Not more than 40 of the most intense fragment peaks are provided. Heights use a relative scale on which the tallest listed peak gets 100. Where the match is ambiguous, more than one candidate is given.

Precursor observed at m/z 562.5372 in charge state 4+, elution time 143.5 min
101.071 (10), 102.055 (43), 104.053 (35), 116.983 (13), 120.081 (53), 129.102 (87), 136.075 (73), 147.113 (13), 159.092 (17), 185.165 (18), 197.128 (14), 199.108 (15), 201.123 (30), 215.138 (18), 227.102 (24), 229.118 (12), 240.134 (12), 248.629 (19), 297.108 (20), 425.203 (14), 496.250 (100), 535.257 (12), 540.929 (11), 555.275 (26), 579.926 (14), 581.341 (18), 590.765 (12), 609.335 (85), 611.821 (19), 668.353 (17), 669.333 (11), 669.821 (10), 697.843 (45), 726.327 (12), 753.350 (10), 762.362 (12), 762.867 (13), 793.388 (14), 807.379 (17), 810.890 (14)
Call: EDLRLPEGDLGKEIEQKYD
Estimated probability: 0.99
Elemental formula: C97H155N25O36
Monoisotopic mass: 2246.1067 Da
Mass error: +5.8 ppm
Explained intensity: 61%
Cleavages seen: 9 of 18
Neutral mass: 2246.120 Da
Order not shown by the fragments: E1-D2, L3-L5, G11-Q16, Y18-D19
Annotation:
101.071 → immonium Q
102.055 → a1
136.075 → immonium Y
199.108 → internal PE-CO
201.123 → internal DL-CO
227.102 → internal PE
229.118 → internal DL
248.629 → b4-H2O²⁺
297.108 → y2
425.203 → y3
496.250 → b4-H2O
540.929 → y14³⁺
555.275 → y9²⁺
609.335 → b5-H2O
611.821 → y10²⁺
668.353 → y17³⁺
669.333 → y11²⁺
697.843 → y12²⁺
762.362 → y13²⁺
762.867 → y13²⁺ M+1
810.890 → y14²⁺

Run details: Taxonomy: Homo sapiens. Experimental condition: material: breast tumour tissue (FFPE) spiked with super-SILAC mix. Fragmentation: HCD.